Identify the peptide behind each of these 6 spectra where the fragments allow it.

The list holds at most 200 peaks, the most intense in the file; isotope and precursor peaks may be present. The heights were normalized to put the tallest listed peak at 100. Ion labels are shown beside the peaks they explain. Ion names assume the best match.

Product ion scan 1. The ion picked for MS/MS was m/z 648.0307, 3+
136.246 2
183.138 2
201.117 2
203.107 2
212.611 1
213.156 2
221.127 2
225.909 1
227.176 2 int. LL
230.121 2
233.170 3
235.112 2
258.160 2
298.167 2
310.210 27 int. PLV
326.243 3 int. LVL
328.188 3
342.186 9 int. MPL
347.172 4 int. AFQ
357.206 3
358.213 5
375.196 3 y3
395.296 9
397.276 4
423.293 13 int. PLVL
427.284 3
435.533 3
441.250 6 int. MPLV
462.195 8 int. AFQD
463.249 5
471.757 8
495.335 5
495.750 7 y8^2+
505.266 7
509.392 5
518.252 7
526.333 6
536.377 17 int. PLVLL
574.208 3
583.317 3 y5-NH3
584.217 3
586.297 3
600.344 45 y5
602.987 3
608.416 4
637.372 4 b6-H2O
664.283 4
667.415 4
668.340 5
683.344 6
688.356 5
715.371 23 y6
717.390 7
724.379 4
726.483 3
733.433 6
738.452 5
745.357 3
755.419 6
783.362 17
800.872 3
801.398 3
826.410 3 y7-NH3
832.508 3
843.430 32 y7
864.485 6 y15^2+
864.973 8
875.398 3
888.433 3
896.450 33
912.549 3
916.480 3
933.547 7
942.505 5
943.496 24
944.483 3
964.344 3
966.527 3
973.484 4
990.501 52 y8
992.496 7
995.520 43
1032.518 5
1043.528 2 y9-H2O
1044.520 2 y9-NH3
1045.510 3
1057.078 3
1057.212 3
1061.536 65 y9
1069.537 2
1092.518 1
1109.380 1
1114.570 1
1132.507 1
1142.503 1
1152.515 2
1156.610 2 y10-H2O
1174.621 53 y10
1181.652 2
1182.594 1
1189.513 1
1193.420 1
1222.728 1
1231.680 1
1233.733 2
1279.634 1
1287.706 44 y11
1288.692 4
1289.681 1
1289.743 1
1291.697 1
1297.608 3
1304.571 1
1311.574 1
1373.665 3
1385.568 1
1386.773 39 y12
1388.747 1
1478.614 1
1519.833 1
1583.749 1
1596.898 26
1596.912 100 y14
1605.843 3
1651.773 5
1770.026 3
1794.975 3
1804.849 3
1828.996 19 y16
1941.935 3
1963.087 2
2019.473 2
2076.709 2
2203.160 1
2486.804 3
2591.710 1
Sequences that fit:
* ITMPLVLLAFQDKPEAR: 99%
Precursor mass error: -2.8 ppm | Protein match: Serine (or cysteine) peptidase inhibitor, clade A (alpha-1 antiproteinase, antitrypsin), member 16 (Serpina16, D3Z660) | Species: Mus musculus | Peptide ends: one end was not made by the enzyme

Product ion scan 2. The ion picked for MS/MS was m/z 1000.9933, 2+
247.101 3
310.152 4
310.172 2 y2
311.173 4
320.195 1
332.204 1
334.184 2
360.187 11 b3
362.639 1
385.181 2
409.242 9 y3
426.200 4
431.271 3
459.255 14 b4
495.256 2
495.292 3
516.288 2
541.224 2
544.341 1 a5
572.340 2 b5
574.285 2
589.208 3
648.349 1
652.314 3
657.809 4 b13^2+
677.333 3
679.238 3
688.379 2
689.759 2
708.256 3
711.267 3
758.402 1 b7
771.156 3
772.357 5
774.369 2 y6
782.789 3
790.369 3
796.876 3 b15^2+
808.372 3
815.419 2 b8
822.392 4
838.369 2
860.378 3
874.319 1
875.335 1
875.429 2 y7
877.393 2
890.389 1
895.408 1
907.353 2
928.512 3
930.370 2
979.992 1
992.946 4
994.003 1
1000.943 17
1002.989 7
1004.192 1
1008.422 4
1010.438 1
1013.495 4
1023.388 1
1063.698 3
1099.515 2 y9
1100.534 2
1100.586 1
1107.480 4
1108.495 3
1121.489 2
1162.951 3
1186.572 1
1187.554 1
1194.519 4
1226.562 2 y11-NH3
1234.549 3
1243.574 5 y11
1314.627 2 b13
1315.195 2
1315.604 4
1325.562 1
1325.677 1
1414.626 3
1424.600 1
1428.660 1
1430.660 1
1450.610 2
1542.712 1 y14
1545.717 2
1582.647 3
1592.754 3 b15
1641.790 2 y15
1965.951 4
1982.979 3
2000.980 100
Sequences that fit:
* [+26.0157]-YGIVLDAGSSHTSMFVYK: 90%
Precursor mass error: +0.3 ppm | Protein match: Ectonucleoside triphosphate diphosphohydrolase 2 (Entpd2, O55026) | Species: Mus musculus

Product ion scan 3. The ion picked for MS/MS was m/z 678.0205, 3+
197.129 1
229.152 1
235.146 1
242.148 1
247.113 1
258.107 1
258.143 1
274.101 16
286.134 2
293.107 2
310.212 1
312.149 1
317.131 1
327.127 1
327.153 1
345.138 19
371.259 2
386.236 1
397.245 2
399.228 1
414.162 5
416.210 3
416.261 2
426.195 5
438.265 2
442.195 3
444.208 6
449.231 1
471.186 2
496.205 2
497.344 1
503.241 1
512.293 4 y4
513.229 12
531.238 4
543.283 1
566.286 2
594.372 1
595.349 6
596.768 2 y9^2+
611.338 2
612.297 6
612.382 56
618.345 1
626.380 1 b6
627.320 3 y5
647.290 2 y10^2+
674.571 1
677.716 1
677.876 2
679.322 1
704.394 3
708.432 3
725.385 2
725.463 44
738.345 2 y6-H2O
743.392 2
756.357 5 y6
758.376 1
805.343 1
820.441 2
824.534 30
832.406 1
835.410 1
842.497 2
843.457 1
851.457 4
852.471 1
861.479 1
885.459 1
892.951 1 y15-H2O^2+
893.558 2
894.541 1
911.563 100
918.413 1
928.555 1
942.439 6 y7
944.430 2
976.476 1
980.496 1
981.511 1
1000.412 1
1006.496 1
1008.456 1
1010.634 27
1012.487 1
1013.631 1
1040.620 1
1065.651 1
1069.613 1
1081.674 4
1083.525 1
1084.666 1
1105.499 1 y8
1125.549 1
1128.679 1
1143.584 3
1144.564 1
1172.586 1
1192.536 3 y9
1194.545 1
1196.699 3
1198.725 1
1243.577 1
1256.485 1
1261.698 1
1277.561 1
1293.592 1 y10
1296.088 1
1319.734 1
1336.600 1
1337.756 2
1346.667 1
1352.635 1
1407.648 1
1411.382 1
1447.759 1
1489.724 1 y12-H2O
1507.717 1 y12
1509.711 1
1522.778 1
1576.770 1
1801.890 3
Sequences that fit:
* TKPVVTLTSYWEDISHR: 90%
Precursor mass error: -1.4 ppm | Protein match: Myoferlin (Myof, Q69ZN7) | Species: Mus musculus | Peptide ends: one end was not made by the enzyme

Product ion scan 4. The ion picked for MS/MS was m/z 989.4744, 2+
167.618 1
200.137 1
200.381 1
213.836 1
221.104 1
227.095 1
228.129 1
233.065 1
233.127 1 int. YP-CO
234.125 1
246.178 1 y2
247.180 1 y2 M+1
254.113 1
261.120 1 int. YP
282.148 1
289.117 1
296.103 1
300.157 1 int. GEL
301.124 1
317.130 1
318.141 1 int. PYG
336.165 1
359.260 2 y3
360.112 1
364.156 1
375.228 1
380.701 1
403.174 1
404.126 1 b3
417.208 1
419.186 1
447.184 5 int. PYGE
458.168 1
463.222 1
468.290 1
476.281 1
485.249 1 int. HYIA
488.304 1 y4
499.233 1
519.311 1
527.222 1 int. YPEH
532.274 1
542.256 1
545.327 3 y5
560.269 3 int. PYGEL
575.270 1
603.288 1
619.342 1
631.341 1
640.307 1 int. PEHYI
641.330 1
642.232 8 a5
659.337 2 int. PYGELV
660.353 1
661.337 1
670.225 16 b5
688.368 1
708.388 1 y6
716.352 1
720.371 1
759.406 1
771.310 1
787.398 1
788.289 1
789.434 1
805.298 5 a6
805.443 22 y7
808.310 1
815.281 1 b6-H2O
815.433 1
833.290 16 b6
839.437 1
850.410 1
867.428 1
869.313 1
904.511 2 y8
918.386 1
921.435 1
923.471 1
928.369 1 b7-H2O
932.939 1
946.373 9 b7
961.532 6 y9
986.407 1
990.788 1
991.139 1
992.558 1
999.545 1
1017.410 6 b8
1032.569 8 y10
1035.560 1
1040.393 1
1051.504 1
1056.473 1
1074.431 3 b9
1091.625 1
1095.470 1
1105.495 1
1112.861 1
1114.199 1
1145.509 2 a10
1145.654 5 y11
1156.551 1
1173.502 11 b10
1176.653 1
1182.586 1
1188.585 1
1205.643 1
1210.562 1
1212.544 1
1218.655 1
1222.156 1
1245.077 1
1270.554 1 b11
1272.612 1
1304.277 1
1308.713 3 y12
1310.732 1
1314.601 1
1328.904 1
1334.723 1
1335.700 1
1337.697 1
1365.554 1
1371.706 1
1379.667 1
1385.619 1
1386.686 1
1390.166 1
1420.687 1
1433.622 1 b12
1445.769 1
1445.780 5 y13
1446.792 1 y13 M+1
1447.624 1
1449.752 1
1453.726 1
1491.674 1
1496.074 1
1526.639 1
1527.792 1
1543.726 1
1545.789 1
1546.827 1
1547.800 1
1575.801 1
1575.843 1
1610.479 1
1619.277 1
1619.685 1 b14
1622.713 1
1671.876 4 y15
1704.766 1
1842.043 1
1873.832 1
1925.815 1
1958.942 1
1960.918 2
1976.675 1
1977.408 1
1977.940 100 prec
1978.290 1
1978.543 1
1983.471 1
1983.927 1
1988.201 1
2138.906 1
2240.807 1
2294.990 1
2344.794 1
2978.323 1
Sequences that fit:
* C[+39.9949]YPEHYIAGVPYGELVK: 75%
* anything else: 25%

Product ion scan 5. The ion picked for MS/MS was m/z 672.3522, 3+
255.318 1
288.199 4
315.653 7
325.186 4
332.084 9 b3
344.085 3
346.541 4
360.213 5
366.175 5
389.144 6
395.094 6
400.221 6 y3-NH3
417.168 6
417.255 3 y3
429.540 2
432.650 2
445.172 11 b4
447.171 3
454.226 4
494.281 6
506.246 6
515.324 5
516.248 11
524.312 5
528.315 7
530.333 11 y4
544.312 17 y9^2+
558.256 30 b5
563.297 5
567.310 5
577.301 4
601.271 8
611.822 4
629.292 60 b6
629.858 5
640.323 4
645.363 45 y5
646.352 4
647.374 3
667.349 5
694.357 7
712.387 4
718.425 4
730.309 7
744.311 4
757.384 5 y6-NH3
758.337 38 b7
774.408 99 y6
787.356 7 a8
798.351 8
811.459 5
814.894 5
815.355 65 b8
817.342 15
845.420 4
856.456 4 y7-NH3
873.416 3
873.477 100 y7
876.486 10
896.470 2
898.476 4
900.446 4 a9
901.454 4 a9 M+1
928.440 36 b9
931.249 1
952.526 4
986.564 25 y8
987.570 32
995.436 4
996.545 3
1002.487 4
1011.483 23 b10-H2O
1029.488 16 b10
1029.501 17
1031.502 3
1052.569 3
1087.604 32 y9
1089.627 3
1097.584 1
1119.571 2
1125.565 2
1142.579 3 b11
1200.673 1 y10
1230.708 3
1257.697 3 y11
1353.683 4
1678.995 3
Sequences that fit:
* M[+15.9949]SD[-18.0106]ILAEGITIVEDINKR: 50%
* M[+15.9949]S[-18.0106]DILAEGITIVEDINKR: 40%
Localization is not certain.
Protein match: Syntaxin-binding protein 2 (Stxbp2, Q64324) | Species: Mus musculus

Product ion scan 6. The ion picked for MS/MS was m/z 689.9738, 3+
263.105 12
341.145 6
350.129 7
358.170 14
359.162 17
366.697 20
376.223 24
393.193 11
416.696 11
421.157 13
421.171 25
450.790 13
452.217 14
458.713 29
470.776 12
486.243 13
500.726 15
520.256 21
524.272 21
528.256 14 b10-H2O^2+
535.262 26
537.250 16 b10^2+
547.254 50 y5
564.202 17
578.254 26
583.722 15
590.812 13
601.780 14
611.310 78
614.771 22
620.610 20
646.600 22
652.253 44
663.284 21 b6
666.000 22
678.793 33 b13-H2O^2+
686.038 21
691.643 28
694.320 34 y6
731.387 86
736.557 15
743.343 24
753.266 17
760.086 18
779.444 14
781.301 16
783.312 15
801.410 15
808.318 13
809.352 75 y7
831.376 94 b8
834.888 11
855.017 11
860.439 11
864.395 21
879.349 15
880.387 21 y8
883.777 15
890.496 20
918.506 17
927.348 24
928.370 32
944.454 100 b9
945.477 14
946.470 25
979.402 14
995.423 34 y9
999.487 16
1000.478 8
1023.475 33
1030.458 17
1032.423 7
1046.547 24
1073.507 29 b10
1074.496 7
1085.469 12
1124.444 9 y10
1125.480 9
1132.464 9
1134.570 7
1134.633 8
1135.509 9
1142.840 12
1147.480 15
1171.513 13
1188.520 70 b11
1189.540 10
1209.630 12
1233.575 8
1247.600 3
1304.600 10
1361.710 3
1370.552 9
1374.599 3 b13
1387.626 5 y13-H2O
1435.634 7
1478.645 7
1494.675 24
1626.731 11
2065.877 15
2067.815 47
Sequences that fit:
* FGSFHSPALEDADFDGKPM: 90%
Precursor mass error: -2.3 ppm | Protein match: EH domain-containing protein 2 (Ehd2, Q8BH64) | Species: Mus musculus | Peptide ends: one end was not made by the enzyme

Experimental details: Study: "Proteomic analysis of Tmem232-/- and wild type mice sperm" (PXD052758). The origin of the sample is Mus musculus. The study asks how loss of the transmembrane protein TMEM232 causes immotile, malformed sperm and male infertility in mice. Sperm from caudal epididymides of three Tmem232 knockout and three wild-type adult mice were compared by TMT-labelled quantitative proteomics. Protease for the digest: trypsin. Data were collected on timsTOF Pro. Peaks come from MaxQuant's processed lists, in which most multiply charged fragments are given as 1+.